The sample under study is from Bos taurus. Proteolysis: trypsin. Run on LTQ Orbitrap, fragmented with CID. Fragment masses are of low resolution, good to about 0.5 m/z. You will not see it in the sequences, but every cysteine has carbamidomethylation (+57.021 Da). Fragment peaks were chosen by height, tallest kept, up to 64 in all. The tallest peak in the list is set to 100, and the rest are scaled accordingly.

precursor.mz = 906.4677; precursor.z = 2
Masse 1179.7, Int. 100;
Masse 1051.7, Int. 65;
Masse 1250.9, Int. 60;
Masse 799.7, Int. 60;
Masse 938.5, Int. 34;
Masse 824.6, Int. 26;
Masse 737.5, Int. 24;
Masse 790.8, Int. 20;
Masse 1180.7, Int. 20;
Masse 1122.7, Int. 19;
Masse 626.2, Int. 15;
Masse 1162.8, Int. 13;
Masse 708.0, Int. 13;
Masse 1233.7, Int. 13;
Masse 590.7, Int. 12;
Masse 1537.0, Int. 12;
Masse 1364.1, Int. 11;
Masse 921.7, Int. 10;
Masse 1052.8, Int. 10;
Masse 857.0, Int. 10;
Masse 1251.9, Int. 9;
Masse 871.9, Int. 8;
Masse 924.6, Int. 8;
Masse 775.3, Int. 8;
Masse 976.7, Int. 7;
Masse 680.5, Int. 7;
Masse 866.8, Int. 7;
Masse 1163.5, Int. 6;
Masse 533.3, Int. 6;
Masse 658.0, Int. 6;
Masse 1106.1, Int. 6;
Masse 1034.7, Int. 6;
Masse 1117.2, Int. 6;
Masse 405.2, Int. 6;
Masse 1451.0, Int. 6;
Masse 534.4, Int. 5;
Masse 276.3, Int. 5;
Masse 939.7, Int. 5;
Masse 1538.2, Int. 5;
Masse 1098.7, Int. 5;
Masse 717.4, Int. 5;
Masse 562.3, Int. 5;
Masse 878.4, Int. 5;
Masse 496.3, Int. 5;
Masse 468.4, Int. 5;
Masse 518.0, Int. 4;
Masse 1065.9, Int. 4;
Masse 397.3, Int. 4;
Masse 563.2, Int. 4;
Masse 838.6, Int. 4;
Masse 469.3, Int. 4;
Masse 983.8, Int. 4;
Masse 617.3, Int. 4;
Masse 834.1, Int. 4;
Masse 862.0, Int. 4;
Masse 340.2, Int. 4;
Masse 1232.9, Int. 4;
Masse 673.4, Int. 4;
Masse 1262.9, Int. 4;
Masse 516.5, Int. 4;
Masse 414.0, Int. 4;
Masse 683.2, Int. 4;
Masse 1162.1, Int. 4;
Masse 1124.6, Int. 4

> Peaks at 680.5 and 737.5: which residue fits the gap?
Observed 57.0, residue mass 57.0, matched to glycine (G).

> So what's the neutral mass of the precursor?
Mass (neutral) 1810.921 Da, computed as (m/z − 1.00728) × 2.

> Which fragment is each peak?
- 276.3: y2
- 405.2: y3
- 533.3: y4
- 680.5: y5
- 737.5: y6
- 824.6: y7
- 938.5: y8
- 1051.7: y9
- 1122.7: y10
- 1179.7: y11
- 590.7: y11 2+
- 1250.9: y12
- 626.2: y12 2+
- 1364.1: y13
- 1451.0: y14
- 799.7: y15 2+
- 857.0: y16 2+
- 1537.0: b15
- 516.5: y4-NH3
- 921.7: y8-NH3
- 1034.7: y9-NH3
- 1162.8: y11-NH3
- 1232.9: y12-H2O
- 1233.7: y12-NH3
- 790.8: y15-H2O 2+
- 1262.9: b13-NH3
- 1052.8: y9 isotope
- 1180.7: y11 isotope
- 1251.9: y12 isotope

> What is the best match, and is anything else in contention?
VDFSLAGALNSGFKETR 99%

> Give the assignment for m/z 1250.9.
m/z 1250.9 corresponds to y12, i.e. the last 12 residues (AGALNSGFKETR), charge 1+.

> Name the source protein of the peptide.
Glial fibrillary acidic protein (GFAP, Q28115), residues 46 to 62.

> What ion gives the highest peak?
m/z 1179.7: y11, the last 11 residues (GALNSGFKETR), charge 1+.